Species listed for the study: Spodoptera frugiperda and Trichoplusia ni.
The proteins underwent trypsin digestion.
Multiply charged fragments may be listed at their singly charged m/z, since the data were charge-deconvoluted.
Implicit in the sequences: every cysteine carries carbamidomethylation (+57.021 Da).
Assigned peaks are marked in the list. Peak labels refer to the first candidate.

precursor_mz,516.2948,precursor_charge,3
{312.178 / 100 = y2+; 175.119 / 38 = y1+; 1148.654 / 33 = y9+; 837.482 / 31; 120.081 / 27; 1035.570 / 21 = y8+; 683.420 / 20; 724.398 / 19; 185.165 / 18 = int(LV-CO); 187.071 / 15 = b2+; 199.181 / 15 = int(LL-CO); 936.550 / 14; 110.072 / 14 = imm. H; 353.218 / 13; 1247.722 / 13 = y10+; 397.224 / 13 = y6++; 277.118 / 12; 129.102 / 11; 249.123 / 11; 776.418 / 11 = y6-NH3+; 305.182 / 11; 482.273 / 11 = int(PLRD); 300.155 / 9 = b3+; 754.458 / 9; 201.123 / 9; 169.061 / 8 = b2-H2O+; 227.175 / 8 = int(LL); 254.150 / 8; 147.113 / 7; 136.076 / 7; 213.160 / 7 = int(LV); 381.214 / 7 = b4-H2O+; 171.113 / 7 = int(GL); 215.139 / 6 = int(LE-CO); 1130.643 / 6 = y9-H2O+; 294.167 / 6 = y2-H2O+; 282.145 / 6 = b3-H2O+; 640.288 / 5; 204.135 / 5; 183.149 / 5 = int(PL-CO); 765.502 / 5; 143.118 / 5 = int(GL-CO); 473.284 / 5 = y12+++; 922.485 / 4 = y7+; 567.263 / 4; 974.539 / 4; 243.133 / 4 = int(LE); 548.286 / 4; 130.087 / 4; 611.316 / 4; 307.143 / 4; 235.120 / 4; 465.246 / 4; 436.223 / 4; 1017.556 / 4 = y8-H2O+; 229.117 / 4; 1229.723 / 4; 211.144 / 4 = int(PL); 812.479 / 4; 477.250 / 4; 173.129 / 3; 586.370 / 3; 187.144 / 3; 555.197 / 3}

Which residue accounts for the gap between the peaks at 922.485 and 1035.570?
The spacing of 113.085 matches leucine or isoleucine (L/I), whose residue mass is 113.084.

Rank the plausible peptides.
EGLVLLEPLRDHR, near certain